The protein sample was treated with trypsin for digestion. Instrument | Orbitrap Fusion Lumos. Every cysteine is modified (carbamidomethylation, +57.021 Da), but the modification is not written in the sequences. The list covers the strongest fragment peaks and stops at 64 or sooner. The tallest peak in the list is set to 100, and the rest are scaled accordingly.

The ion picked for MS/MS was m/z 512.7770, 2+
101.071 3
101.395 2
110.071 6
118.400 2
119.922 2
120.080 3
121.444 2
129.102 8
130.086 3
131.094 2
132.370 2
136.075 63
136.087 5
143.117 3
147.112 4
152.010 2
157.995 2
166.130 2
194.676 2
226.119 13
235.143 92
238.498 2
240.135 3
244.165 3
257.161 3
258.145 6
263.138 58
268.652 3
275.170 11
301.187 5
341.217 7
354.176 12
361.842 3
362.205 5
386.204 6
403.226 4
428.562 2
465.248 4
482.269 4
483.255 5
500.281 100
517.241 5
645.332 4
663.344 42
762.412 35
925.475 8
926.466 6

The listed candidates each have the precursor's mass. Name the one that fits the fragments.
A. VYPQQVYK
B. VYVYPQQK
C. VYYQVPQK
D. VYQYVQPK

Result: B, VYVYPQQK. Matched b and y ion counts: 4 for A, 9 for B, 5 for C and 5 for D.

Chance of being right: 99%
Peak assignments: y4 = 500.281, a2 = 235.143, Imm-Y = 136.075, b2 = 263.138, y5 = 663.344, y6 = 762.412, int. PQ = 226.119, int. PQQ = 354.176, y2 = 275.170, y7 = 925.475, y1-18 = 129.102, y2-17 = 258.145, y3-17 = 386.204, y4-17 = 483.255, int. YPQQ = 517.241, b3 = 362.205, y1 = 147.112, y4-18 = 482.269, y3 = 403.226, y2-18 = 257.161, y1-17 = 130.086, Imm-Q = 101.071